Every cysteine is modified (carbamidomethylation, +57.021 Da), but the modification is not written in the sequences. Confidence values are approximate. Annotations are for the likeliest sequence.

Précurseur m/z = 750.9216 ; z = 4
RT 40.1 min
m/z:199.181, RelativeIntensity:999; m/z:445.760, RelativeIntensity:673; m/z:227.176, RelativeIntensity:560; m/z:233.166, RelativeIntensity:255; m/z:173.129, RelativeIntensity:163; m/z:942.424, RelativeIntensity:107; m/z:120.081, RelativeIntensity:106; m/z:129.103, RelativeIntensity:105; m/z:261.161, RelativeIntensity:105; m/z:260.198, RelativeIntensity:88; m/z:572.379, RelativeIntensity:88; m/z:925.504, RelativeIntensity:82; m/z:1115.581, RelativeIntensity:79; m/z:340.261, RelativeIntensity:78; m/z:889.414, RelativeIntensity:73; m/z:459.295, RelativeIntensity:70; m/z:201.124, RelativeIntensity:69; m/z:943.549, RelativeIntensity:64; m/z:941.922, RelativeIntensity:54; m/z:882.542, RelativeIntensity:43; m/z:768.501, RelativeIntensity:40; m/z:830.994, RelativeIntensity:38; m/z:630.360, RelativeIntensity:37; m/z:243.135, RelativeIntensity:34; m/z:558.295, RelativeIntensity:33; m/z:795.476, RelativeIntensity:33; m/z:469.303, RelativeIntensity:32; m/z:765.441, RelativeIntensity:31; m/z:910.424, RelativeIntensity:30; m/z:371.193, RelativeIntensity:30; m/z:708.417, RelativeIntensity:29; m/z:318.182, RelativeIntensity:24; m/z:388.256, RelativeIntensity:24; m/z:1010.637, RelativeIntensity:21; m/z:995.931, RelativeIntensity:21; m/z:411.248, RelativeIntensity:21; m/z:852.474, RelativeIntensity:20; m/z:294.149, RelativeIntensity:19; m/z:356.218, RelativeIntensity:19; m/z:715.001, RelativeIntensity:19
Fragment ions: y(2) (260.198), y(3) (388.256), y(4) (459.295), y(5) (572.379), y(7) (768.501), y(8) (882.542), y(9) (1010.637), y(14)++ (795.476), y(15)++ (830.994), y(17)++ (943.549), y(24)+++ (925.504), b(2) (227.176), b(3) (340.261), b(4) (469.303), b(9) (1115.581), b(9)++ (558.295), a(2) (199.181), internal LS-CO (173.129), internal LS (201.124), internal LE (243.135), internal ILE (356.218), internal LEQ (371.193)
Top hit: LILEQM(ox)QKDPQALSEHLKNPVIAQKI 0.99
Chemical formula: C133H226N36O40S; Theoretical neutral mass: 2999.6478 Da; Precursor error: +3.2 ppm; From protein: Stress-induced-phosphoprotein 1 (STIP1, P31948); Taxon: Homo sapiens; Observed mass: 2999.657 Da; Residues the ladder does not order: Q5-D9, P10-Q11, L13-L17, P20-V21, K25-I26

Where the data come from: Derived from Homo sapiens. The sample: clinical group: histologically normal; time: adult; material: B cells; extract: basic reversed-phase peptide fractionation; method: basic reversed-phase fractionation, LTQ Orbitrap Velos; fraction: 07. Dissociation method: HCD.